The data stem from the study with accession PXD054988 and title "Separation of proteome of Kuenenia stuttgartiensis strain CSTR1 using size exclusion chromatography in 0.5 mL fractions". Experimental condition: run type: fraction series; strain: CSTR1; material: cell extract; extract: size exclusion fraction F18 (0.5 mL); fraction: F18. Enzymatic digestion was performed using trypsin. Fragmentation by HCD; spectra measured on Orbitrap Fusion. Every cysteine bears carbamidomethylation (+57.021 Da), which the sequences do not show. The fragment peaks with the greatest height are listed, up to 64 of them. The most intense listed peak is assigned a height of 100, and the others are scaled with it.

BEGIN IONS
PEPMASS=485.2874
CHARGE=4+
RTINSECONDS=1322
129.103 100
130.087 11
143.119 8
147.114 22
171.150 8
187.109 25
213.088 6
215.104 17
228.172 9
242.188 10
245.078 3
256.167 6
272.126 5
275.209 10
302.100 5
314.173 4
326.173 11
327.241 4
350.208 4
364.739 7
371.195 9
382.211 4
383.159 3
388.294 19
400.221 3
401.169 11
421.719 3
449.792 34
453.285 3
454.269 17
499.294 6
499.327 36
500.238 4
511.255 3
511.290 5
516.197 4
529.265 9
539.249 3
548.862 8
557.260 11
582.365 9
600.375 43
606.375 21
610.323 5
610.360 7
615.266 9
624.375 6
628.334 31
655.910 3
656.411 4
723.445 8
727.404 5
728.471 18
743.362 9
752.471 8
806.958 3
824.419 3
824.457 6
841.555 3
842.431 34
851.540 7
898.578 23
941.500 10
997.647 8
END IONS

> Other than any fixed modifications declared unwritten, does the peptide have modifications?
Nope.

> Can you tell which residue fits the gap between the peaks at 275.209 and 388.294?
Observed 113.085, residue mass 113.084, matched to leucine or isoleucine (L/I).

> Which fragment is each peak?
147.114 [y1 +K], 275.209 [y2 +K], 388.294 [y3 +I], 600.375 [y5 +PD], 728.471 [y6 +K], 364.739 [y6^2+], 841.555 [y7 +I], 898.578 [y8 +G], 449.792 [y8^2+], 997.647 [y9 +V], 499.327 [y9^2+], 548.862 [y10^2+ +V], 606.375 [y11^2+ +D], 655.910 [y12^2+ +V], 228.172 [b2 +VK], 327.241 [b3 +V], 499.294 [b5 +GD], 628.334 [b6 +E], 727.404 [b7 +V], 842.431 [b8 +D], 421.719 [b8^2+], 941.500 [b9 +V], 129.103 [y1-H2O], 130.087 [y1-NH3], 582.365 [y5-H2O], 610.323 [b6-H2O], 824.419 [b8-H2O], 187.109 [VD-CO internal], 213.088 [PD internal], 215.104 [VD internal], 242.188 [IK internal], 245.078 [DE internal], 256.167 [VVG internal], 272.126 [VGD internal], 302.100 [GDE internal], 314.173 [VDV internal], 326.173 [PDI internal], 371.195 [DVVG internal], 400.221 [KVGD internal], 401.169 [VGDE internal], 454.269 [IKPD internal], 656.411 [y12^2+ isotope]

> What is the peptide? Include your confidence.
VKVGDEVDVVGIKPDIKK
ID confidence: 0.99